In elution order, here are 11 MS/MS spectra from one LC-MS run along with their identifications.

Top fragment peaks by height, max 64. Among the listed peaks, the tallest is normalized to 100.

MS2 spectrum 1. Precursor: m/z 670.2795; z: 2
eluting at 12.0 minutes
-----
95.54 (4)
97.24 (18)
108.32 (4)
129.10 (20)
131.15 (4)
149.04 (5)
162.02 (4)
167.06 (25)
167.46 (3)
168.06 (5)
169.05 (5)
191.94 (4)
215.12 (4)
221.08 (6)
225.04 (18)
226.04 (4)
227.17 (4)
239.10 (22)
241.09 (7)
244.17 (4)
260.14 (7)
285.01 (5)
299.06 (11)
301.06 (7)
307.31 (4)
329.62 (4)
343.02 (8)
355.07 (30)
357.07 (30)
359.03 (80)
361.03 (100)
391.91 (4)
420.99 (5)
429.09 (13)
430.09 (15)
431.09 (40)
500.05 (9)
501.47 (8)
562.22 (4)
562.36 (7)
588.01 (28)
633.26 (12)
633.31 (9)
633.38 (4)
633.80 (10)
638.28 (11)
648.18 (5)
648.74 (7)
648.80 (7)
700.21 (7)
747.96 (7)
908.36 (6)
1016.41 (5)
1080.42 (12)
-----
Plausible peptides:
1. MKGDDGTDEM[Oxidation]PK, probability 0.90
Peaks accounted for:
-----
95.54 (4) [?]
97.24 (18) [?]
108.32 (4) [?]
129.10 (20) [y1-H2O]
131.15 (4) [?]
149.04 (5) [?]
162.02 (4) [?]
167.06 (25) [?]
167.46 (3) [?]
168.06 (5) [?]
169.05 (5) [?]
191.94 (4) [?]
215.12 (4) [?]
221.08 (6) [?]
225.04 (18) [?]
226.04 (4) [?]
227.17 (4) [?]
239.10 (22) [?]
241.09 (7) [?]
244.17 (4) [y2]
260.14 (7) [b2]
285.01 (5) [?]
299.06 (11) [?]
301.06 (7) [?]
307.31 (4) [?]
329.62 (4) [?]
343.02 (8) [?]
355.07 (30) [?]
357.07 (30) [?]
359.03 (80) [?]
361.03 (100) [?]
391.91 (4) [?]
420.99 (5) [?]
429.09 (13) [?]
430.09 (15) [?]
431.09 (40) [?]
500.05 (9) [?]
501.47 (8) [?]
562.22 (4) [?]
562.36 (7) [?]
588.01 (28) [?]
633.26 (12) [?]
633.31 (9) [?]
633.38 (4) [?]
633.80 (10) [?]
638.28 (11) [parent-CH4SO++]
648.18 (5) [?]
648.74 (7) [?]
648.80 (7) [?]
700.21 (7) [?]
747.96 (7) [?]
908.36 (6) [y8]
1016.41 (5) [y10-CH4SO]
1080.42 (12) [y10]
-----

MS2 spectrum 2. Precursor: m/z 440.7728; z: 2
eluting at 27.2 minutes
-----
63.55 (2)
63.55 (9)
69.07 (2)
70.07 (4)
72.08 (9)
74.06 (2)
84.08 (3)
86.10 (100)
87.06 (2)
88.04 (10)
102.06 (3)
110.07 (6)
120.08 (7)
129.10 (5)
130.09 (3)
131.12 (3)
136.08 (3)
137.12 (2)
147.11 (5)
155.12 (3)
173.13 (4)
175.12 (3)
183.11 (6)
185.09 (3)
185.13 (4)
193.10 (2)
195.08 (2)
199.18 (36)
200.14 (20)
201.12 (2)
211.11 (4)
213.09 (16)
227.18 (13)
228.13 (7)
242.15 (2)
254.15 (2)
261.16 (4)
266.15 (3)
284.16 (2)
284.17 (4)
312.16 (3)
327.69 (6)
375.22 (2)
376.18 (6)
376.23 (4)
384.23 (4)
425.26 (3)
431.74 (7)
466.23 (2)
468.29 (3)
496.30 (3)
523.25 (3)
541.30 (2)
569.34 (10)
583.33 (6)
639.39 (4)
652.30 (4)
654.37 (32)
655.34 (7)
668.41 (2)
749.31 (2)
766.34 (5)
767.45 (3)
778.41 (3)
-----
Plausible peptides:
1. IIASAHIR, probability 0.99
Peaks accounted for:
-----
63.55 (2) [?]
63.55 (9) [?]
69.07 (2) [?]
70.07 (4) [?]
72.08 (9) [?]
74.06 (2) [?]
84.08 (3) [?]
86.10 (100) [imm L/I]
87.06 (2) [?]
88.04 (10) [?]
102.06 (3) [?]
110.07 (6) [imm H]
120.08 (7) [?]
129.10 (5) [?]
130.09 (3) [?]
131.12 (3) [?]
136.08 (3) [?]
137.12 (2) [?]
147.11 (5) [?]
155.12 (3) [?]
173.13 (4) [?]
175.12 (3) [y1]
183.11 (6) [?]
185.09 (3) [?]
185.13 (4) [internal IA]
193.10 (2) [?]
195.08 (2) [?]
199.18 (36) [a2]
200.14 (20) [?]
201.12 (2) [?]
211.11 (4) [?]
213.09 (16) [?]
227.18 (13) [b2]
228.13 (7) [?]
242.15 (2) [?]
254.15 (2) [?]
261.16 (4) [?]
266.15 (3) [?]
284.16 (2) [?]
284.17 (4) [?]
312.16 (3) [?]
327.69 (6) [y6++]
375.22 (2) [y7-H2O++]
376.18 (6) [?]
376.23 (4) [?]
384.23 (4) [y7++]
425.26 (3) [y3]
431.74 (7) [?]
466.23 (2) [?]
468.29 (3) [?]
496.30 (3) [y4]
523.25 (3) [?]
541.30 (2) [?]
569.34 (10) [?]
583.33 (6) [y5]
639.39 (4) [?]
652.30 (4) [?]
654.37 (32) [y6]
655.34 (7) [?]
668.41 (2) [?]
749.31 (2) [?]
766.34 (5) [?]
767.45 (3) [y7]
778.41 (3) [?]
-----

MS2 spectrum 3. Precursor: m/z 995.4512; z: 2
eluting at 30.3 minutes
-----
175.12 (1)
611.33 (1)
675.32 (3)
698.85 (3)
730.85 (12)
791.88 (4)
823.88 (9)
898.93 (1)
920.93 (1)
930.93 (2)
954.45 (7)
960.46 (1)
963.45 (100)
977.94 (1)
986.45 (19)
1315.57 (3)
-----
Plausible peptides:
1. EVDADTAQAEREPQQM[Oxidation]R, probability 0.90
Peaks accounted for:
-----
175.12 (1) [y1]
611.33 (1) [y5-CH4SO]
675.32 (3) [y5]
698.85 (3) [y12-CH4SO++]
730.85 (12) [y12++]
791.88 (4) [y14-CH4SO++]
823.88 (9) [y14++]
898.93 (1) [y16-CH4SO++]
920.93 (1) [?]
930.93 (2) [y16++]
954.45 (7) [?]
960.46 (1) [y7]
963.45 (100) [parent-CH4SO++]
977.94 (1) [?]
986.45 (19) [parent-H2O++]
1315.57 (3) [b12]
-----

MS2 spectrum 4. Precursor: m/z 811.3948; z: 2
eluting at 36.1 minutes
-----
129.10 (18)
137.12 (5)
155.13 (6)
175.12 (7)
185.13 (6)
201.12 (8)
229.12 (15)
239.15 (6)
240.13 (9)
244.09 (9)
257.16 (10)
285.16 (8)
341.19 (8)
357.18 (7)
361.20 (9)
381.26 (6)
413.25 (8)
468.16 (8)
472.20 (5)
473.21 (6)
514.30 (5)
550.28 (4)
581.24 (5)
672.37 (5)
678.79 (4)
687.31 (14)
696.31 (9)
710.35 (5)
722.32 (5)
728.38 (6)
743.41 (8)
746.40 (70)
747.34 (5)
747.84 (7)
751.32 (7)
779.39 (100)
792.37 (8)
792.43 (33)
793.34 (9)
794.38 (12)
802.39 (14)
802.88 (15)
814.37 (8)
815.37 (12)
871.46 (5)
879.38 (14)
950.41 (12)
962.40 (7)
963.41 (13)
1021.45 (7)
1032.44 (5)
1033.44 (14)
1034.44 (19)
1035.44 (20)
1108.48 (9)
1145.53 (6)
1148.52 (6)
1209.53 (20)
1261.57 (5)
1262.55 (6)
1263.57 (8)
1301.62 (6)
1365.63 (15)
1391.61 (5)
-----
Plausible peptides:
1. KQGVTSAAGAGGM[Oxidation]EWR, probability 0.99
Peaks accounted for:
-----
129.10 (18) [?]
137.12 (5) [?]
155.13 (6) [?]
175.12 (7) [y1]
185.13 (6) [?]
201.12 (8) [?]
229.12 (15) [?]
239.15 (6) [b2-H2O]
240.13 (9) [b2-NH3]
244.09 (9) [?]
257.16 (10) [b2]
285.16 (8) [internal QGV]
341.19 (8) [?]
357.18 (7) [?]
361.20 (9) [y2]
381.26 (6) [?]
413.25 (8) [b4]
468.16 (8) [?]
472.20 (5) [?]
473.21 (6) [y3-NH3]
514.30 (5) [b5]
550.28 (4) [?]
581.24 (5) [?]
672.37 (5) [b7]
678.79 (4) [?]
687.31 (14) [?]
696.31 (9) [?]
710.35 (5) [?]
722.32 (5) [?]
728.38 (6) [?]
743.41 (8) [b8]
746.40 (70) [?]
747.34 (5) [y15++]
747.84 (7) [y15++ M+1]
751.32 (7) [y6]
779.39 (100) [parent-CH4SO++]
792.37 (8) [?]
792.43 (33) [?]
793.34 (9) [?]
794.38 (12) [?]
802.39 (14) [parent-H2O++]
802.88 (15) [parent-NH3++]
814.37 (8) [?]
815.37 (12) [y8-CH4SO]
871.46 (5) [b10]
879.38 (14) [y8]
950.41 (12) [y9]
962.40 (7) [?]
963.41 (13) [?]
1021.45 (7) [y10]
1032.44 (5) [?]
1033.44 (14) [?]
1034.44 (19) [?]
1035.44 (20) [?]
1108.48 (9) [y11]
1145.53 (6) [y12-CH4SO]
1148.52 (6) [?]
1209.53 (20) [y12]
1261.57 (5) [b14]
1262.55 (6) [?]
1263.57 (8) [?]
1301.62 (6) [y14-CH4SO]
1365.63 (15) [y14]
1391.61 (5) [?]
-----

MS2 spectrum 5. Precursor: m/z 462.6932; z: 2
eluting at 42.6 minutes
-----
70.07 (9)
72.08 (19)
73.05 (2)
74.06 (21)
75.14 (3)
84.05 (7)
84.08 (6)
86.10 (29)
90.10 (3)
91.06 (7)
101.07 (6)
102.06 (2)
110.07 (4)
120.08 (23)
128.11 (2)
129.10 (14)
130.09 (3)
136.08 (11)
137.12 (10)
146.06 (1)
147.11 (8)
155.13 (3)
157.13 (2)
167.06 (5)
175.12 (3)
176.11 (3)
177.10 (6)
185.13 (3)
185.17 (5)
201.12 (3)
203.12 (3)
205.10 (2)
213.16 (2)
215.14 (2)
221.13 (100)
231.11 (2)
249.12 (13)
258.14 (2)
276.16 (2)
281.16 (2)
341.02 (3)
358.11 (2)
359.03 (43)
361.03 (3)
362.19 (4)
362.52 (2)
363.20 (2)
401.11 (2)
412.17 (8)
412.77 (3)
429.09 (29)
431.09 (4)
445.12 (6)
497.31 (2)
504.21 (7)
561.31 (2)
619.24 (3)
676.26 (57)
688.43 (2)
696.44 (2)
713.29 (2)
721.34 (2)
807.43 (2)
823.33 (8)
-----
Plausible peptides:
1. TFGDC[Nethylmaleimide]EK, probability 0.99
Peaks accounted for:
-----
70.07 (9) [?]
72.08 (19) [?]
73.05 (2) [?]
74.06 (21) [a1]
75.14 (3) [?]
84.05 (7) [imm E-H2O]
84.08 (6) [imm K-NH3]
86.10 (29) [?]
90.10 (3) [?]
91.06 (7) [?]
101.07 (6) [?]
102.06 (2) [imm E]
110.07 (4) [?]
120.08 (23) [imm F]
128.11 (2) [?]
129.10 (14) [y1-H2O]
130.09 (3) [y1-NH3]
136.08 (11) [?]
137.12 (10) [?]
146.06 (1) [?]
147.11 (8) [y1]
155.13 (3) [?]
157.13 (2) [?]
167.06 (5) [?]
175.12 (3) [?]
176.11 (3) [?]
177.10 (6) [internal FG-CO]
185.13 (3) [?]
185.17 (5) [?]
201.12 (3) [?]
203.12 (3) [?]
205.10 (2) [internal FG]
213.16 (2) [?]
215.14 (2) [?]
221.13 (100) [a2]
231.11 (2) [b2-H2O]
249.12 (13) [b2]
258.14 (2) [y2-H2O]
276.16 (2) [y2]
281.16 (2) [?]
341.02 (3) [?]
358.11 (2) [internal C[Nethylmaleimide]E]
359.03 (43) [?]
361.03 (3) [?]
362.19 (4) [?]
362.52 (2) [?]
363.20 (2) [?]
401.11 (2) [internal GDC[Nethylmaleimide]]
412.17 (8) [y6++]
412.77 (3) [?]
429.09 (29) [?]
431.09 (4) [?]
445.12 (6) [?]
497.31 (2) [?]
504.21 (7) [y3]
561.31 (2) [?]
619.24 (3) [y4]
676.26 (57) [y5]
688.43 (2) [?]
696.44 (2) [?]
713.29 (2) [?]
721.34 (2) [?]
807.43 (2) [?]
823.33 (8) [y6]
-----

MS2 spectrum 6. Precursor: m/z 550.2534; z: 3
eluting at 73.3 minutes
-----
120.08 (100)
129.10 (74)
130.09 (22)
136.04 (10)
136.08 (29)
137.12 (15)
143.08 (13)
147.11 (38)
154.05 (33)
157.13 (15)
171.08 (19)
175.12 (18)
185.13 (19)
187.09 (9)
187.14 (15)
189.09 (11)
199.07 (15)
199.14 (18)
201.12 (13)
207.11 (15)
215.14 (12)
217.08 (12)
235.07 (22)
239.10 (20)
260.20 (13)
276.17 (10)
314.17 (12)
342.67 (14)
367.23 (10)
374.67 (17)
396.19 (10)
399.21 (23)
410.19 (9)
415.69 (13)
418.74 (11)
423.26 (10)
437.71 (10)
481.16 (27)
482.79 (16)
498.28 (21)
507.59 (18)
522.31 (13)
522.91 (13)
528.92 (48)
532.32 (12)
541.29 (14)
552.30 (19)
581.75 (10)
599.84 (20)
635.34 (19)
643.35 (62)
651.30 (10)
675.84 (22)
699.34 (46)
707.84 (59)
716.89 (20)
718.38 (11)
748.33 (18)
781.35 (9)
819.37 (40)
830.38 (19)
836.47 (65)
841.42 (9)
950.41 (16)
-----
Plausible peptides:
1. SM[Oxidation]LREDAMM[Oxidation]EYLK, probability 0.99
Peaks accounted for:
-----
120.08 (100) [?]
129.10 (74) [y1-H2O]
130.09 (22) [y1-NH3]
136.04 (10) [?]
136.08 (29) [imm Y]
137.12 (15) [?]
143.08 (13) [?]
147.11 (38) [y1]
154.05 (33) [?]
157.13 (15) [?]
171.08 (19) [b2-CH4SO]
175.12 (18) [?]
185.13 (19) [?]
187.09 (9) [?]
187.14 (15) [?]
189.09 (11) [?]
199.07 (15) [?]
199.14 (18) [?]
201.12 (13) [?]
207.11 (15) [?]
215.14 (12) [?]
217.08 (12) [?]
235.07 (22) [b2]
239.10 (20) [?]
260.20 (13) [y2]
276.17 (10) [?]
314.17 (12) [?]
342.67 (14) [?]
367.23 (10) [?]
374.67 (17) [b6++]
396.19 (10) [?]
399.21 (23) [?]
410.19 (9) [b7++]
415.69 (13) [y6++]
418.74 (11) [?]
423.26 (10) [y3]
437.71 (10) [?]
481.16 (27) [?]
482.79 (16) [?]
498.28 (21) [?]
507.59 (18) [?]
522.31 (13) [?]
522.91 (13) [?]
528.92 (48) [parent-CH4SO+++]
532.32 (12) [?]
541.29 (14) [?]
552.30 (19) [y4]
581.75 (10) [?]
599.84 (20) [?]
635.34 (19) [y5-CH4SO]
643.35 (62) [?]
651.30 (10) [y10++]
675.84 (22) [y11-CH4SO++]
699.34 (46) [y5]
707.84 (59) [y11++]
716.89 (20) [?]
718.38 (11) [?]
748.33 (18) [b6]
781.35 (9) [y12++]
819.37 (40) [b7]
830.38 (19) [y6]
836.47 (65) [?]
841.42 (9) [?]
950.41 (16) [b8]
-----

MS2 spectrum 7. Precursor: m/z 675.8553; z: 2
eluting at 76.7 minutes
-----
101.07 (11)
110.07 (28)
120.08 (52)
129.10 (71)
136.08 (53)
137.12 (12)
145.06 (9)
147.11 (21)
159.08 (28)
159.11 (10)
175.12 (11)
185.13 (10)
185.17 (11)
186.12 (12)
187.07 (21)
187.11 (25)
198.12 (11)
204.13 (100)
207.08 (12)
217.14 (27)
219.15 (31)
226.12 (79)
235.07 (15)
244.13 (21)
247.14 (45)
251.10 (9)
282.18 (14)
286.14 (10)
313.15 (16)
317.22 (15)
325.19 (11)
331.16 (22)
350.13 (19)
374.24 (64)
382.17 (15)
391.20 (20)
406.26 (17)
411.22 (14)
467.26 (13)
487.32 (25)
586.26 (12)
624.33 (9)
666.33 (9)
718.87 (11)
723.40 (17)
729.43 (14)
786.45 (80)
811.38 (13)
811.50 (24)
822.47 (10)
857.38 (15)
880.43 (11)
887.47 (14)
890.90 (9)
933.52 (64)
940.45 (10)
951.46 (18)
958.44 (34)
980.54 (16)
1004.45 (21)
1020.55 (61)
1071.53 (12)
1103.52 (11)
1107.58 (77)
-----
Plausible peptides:
1. GSVSSFGNQIGIGK, probability 0.99
Peaks accounted for:
-----
101.07 (11) [imm Q]
110.07 (28) [?]
120.08 (52) [imm F]
129.10 (71) [y1-H2O]
136.08 (53) [?]
137.12 (12) [?]
145.06 (9) [b2]
147.11 (21) [y1]
159.08 (28) [?]
159.11 (10) [?]
175.12 (11) [?]
185.13 (10) [?]
185.17 (11) [?]
186.12 (12) [y2-H2O]
187.07 (21) [?]
187.11 (25) [y2-NH3]
198.12 (11) [?]
204.13 (100) [y2]
207.08 (12) [?]
217.14 (27) [?]
219.15 (31) [?]
226.12 (79) [b3-H2O]
235.07 (15) [?]
244.13 (21) [b3]
247.14 (45) [?]
251.10 (9) [?]
282.18 (14) [?]
286.14 (10) [?]
313.15 (16) [b4-H2O]
317.22 (15) [y3]
325.19 (11) [?]
331.16 (22) [b4]
350.13 (19) [?]
374.24 (64) [y4]
382.17 (15) [?]
391.20 (20) [?]
406.26 (17) [?]
411.22 (14) [?]
467.26 (13) [y9++]
487.32 (25) [y5]
586.26 (12) [?]
624.33 (9) [?]
666.33 (9) [?]
718.87 (11) [?]
723.40 (17) [?]
729.43 (14) [y7]
786.45 (80) [y8]
811.38 (13) [?]
811.50 (24) [?]
822.47 (10) [?]
857.38 (15) [?]
880.43 (11) [?]
887.47 (14) [?]
890.90 (9) [?]
933.52 (64) [y9]
940.45 (10) [?]
951.46 (18) [?]
958.44 (34) [?]
980.54 (16) [?]
1004.45 (21) [?]
1020.55 (61) [y10]
1071.53 (12) [?]
1103.52 (11) [?]
1107.58 (77) [y11]
-----

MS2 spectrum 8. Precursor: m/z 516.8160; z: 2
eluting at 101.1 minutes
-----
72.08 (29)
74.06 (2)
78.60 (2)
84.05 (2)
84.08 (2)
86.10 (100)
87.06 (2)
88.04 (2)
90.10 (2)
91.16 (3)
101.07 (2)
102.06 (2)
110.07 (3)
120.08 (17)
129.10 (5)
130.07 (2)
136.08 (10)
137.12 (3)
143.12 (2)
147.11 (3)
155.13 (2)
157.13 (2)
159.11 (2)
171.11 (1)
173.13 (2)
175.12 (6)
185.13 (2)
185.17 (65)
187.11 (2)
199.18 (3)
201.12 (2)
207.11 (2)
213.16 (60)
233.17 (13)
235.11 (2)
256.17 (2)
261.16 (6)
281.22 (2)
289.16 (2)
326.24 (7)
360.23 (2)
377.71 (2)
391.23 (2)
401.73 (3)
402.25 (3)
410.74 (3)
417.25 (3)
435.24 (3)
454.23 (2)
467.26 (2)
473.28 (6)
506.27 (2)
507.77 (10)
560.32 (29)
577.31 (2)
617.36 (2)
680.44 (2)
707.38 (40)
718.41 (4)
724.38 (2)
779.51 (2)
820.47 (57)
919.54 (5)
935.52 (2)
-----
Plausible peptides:
1. IVIFSALNR, probability 0.99
Peaks accounted for:
-----
72.08 (29) [imm V]
74.06 (2) [?]
78.60 (2) [?]
84.05 (2) [?]
84.08 (2) [?]
86.10 (100) [imm L/I]
87.06 (2) [imm N]
88.04 (2) [?]
90.10 (2) [?]
91.16 (3) [?]
101.07 (2) [?]
102.06 (2) [?]
110.07 (3) [?]
120.08 (17) [imm F]
129.10 (5) [?]
130.07 (2) [?]
136.08 (10) [?]
137.12 (3) [?]
143.12 (2) [?]
147.11 (3) [?]
155.13 (2) [?]
157.13 (2) [internal AL-CO]
159.11 (2) [?]
171.11 (1) [?]
173.13 (2) [?]
175.12 (6) [y1]
185.13 (2) [internal AL]
185.17 (65) [a2]
187.11 (2) [?]
199.18 (3) [?]
201.12 (2) [?]
207.11 (2) [internal FS-CO]
213.16 (60) [b2]
233.17 (13) [internal IF-CO]
235.11 (2) [internal FS]
256.17 (2) [?]
261.16 (6) [internal IF]
281.22 (2) [?]
289.16 (2) [y2]
326.24 (7) [b3]
360.23 (2) [internal VIF]
377.71 (2) [?]
391.23 (2) [?]
401.73 (3) [y7-H2O++]
402.25 (3) [y3]
410.74 (3) [y7++]
417.25 (3) [?]
435.24 (3) [?]
454.23 (2) [?]
467.26 (2) [?]
473.28 (6) [y4]
506.27 (2) [?]
507.77 (10) [?]
560.32 (29) [y5]
577.31 (2) [?]
617.36 (2) [?]
680.44 (2) [?]
707.38 (40) [y6]
718.41 (4) [?]
724.38 (2) [?]
779.51 (2) [?]
820.47 (57) [y7]
919.54 (5) [y8]
935.52 (2) [?]
-----

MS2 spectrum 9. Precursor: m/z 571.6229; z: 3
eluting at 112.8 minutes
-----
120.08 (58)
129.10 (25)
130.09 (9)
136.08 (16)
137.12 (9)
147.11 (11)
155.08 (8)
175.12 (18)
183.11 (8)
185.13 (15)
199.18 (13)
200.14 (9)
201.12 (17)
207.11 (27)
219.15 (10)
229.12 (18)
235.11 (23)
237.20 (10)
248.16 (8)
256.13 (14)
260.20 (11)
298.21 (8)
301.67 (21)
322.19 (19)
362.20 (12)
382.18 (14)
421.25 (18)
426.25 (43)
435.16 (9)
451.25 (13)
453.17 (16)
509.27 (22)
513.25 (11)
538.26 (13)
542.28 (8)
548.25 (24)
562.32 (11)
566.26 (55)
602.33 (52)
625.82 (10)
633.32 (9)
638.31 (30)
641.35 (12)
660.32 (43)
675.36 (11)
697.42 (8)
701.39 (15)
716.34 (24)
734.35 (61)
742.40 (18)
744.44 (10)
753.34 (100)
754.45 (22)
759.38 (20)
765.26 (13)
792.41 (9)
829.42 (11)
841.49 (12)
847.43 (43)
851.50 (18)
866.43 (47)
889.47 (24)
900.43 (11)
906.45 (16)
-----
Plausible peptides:
1. EADHIPAILDEFNTK, probability 0.99
Peaks accounted for:
-----
120.08 (58) [imm F]
129.10 (25) [y1-H2O]
130.09 (9) [y1-NH3]
136.08 (16) [?]
137.12 (9) [?]
147.11 (11) [y1]
155.08 (8) [?]
175.12 (18) [?]
183.11 (8) [?]
185.13 (15) [internal AI]
199.18 (13) [?]
200.14 (9) [?]
201.12 (17) [internal LD-CO]
207.11 (27) [?]
219.15 (10) [?]
229.12 (18) [internal LD]
235.11 (23) [?]
237.20 (10) [?]
248.16 (8) [y2]
256.13 (14) [?]
260.20 (11) [?]
298.21 (8) [internal AIL]
301.67 (21) [?]
322.19 (19) [?]
362.20 (12) [y3]
382.18 (14) [?]
421.25 (18) [?]
426.25 (43) [?]
435.16 (9) [b4-H2O]
451.25 (13) [?]
453.17 (16) [b4]
509.27 (22) [y4]
513.25 (11) [?]
538.26 (13) [a5]
542.28 (8) [?]
548.25 (24) [b5-H2O]
562.32 (11) [?]
566.26 (55) [b5]
602.33 (52) [?]
625.82 (10) [?]
633.32 (9) [?]
638.31 (30) [y5]
641.35 (12) [?]
660.32 (43) [?]
675.36 (11) [?]
697.42 (8) [?]
701.39 (15) [?]
716.34 (24) [b7-H2O]
734.35 (61) [b7]
742.40 (18) [?]
744.44 (10) [?]
753.34 (100) [y6]
754.45 (22) [?]
759.38 (20) [?]
765.26 (13) [?]
792.41 (9) [y14++]
829.42 (11) [b8-H2O]
841.49 (12) [?]
847.43 (43) [b8]
851.50 (18) [?]
866.43 (47) [y7]
889.47 (24) [?]
900.43 (11) [?]
906.45 (16) [?]
-----

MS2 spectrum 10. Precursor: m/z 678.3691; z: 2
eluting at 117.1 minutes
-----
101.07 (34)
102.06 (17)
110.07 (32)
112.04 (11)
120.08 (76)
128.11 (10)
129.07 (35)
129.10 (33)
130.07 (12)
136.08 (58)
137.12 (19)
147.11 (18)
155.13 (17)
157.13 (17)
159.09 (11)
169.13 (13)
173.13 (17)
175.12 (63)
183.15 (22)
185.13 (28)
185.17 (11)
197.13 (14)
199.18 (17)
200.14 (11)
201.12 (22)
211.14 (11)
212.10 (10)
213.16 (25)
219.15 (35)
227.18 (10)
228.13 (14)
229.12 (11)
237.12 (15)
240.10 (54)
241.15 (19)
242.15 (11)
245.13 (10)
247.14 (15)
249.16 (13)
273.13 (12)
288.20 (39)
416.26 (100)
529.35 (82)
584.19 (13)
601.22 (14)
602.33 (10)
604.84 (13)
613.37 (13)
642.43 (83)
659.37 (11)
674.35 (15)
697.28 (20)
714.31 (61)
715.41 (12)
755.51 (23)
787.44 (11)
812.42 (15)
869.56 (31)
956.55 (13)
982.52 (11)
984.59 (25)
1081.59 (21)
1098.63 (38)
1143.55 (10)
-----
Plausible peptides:
1. [Acetyl]-SQNDNLLIQIR, probability 0.99
Peaks accounted for:
-----
101.07 (34) [imm Q]
102.06 (17) [a1]
110.07 (32) [?]
112.04 (11) [?]
120.08 (76) [?]
128.11 (10) [?]
129.07 (35) [?]
129.10 (33) [?]
130.07 (12) [?]
136.08 (58) [?]
137.12 (19) [?]
147.11 (18) [?]
155.13 (17) [?]
157.13 (17) [?]
159.09 (11) [?]
169.13 (13) [?]
173.13 (17) [?]
175.12 (63) [y1]
183.15 (22) [?]
185.13 (28) [?]
185.17 (11) [?]
197.13 (14) [?]
199.18 (17) [internal LL-CO]
200.14 (11) [internal NL-CO]
201.12 (22) [?]
211.14 (11) [?]
212.10 (10) [?]
213.16 (25) [?]
219.15 (35) [?]
227.18 (10) [internal LL]
228.13 (14) [internal NL]
229.12 (11) [?]
237.12 (15) [?]
240.10 (54) [b2-H2O]
241.15 (19) [?]
242.15 (11) [internal IQ]
245.13 (10) [?]
247.14 (15) [?]
249.16 (13) [?]
273.13 (12) [?]
288.20 (39) [y2]
416.26 (100) [y3]
529.35 (82) [y4]
584.19 (13) [b5-NH3]
601.22 (14) [b5]
602.33 (10) [?]
604.84 (13) [y10-H2O++]
613.37 (13) [?]
642.43 (83) [y5]
659.37 (11) [?]
674.35 (15) [?]
697.28 (20) [b6-NH3]
714.31 (61) [b6]
715.41 (12) [?]
755.51 (23) [y6]
787.44 (11) [?]
812.42 (15) [?]
869.56 (31) [y7]
956.55 (13) [?]
982.52 (11) [?]
984.59 (25) [y8]
1081.59 (21) [y9-NH3]
1098.63 (38) [y9]
1143.55 (10) [?]
-----

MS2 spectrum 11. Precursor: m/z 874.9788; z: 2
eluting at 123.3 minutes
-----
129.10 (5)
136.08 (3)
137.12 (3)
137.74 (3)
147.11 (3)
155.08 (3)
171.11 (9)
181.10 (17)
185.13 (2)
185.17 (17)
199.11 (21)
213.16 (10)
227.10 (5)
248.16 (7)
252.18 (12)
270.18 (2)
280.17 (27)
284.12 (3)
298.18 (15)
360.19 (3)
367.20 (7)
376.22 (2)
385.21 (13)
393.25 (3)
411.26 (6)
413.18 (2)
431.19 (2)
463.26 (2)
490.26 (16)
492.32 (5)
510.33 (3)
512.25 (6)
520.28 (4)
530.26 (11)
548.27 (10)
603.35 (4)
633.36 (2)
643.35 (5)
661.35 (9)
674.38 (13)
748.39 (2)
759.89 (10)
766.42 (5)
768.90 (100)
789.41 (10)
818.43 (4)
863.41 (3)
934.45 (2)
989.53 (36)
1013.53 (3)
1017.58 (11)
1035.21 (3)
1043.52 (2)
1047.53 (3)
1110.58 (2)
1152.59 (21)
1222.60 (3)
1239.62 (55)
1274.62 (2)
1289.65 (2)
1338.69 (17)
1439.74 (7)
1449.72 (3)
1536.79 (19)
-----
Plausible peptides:
1. LVPTVSYISDAINQTK, probability 0.99
Peaks accounted for:
-----
129.10 (5) [y1-H2O]
136.08 (3) [imm Y]
137.12 (3) [?]
137.74 (3) [?]
147.11 (3) [y1]
155.08 (3) [?]
171.11 (9) [internal PT-CO]
181.10 (17) [internal PT-H2O]
185.13 (2) [internal AI]
185.17 (17) [a2]
199.11 (21) [internal PT]
213.16 (10) [b2]
227.10 (5) [?]
248.16 (7) [y2]
252.18 (12) [?]
270.18 (2) [?]
280.17 (27) [internal VPT-H2O]
284.12 (3) [?]
298.18 (15) [internal VPT]
360.19 (3) [?]
367.20 (7) [?]
376.22 (2) [y3]
385.21 (13) [internal PTVS]
393.25 (3) [b4-H2O]
411.26 (6) [b4]
413.18 (2) [?]
431.19 (2) [?]
463.26 (2) [internal VSYI]
490.26 (16) [y4]
492.32 (5) [b5-H2O]
510.33 (3) [b5]
512.25 (6) [?]
520.28 (4) [?]
530.26 (11) [?]
548.27 (10) [internal PTVSY]
603.35 (4) [y5]
633.36 (2) [?]
643.35 (5) [?]
661.35 (9) [internal PTVSYI]
674.38 (13) [y6]
748.39 (2) [?]
759.89 (10) [y14-H2O++]
766.42 (5) [?]
768.90 (100) [y14++]
789.41 (10) [y7]
818.43 (4) [y15++]
863.41 (3) [?]
934.45 (2) [?]
989.53 (36) [y9]
1013.53 (3) [?]
1017.58 (11) [?]
1035.21 (3) [?]
1043.52 (2) [?]
1047.53 (3) [?]
1110.58 (2) [?]
1152.59 (21) [y10]
1222.60 (3) [y11-NH3]
1239.62 (55) [y11]
1274.62 (2) [?]
1289.65 (2) [?]
1338.69 (17) [y12]
1439.74 (7) [y13]
1449.72 (3) [?]
1536.79 (19) [y14]
-----

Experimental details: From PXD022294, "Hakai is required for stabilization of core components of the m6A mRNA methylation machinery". Sample species: Drosophila melanogaster. The sample was digested using trypsin. Precursors were fragmented using HCD; instrument: Q Exactive Plus.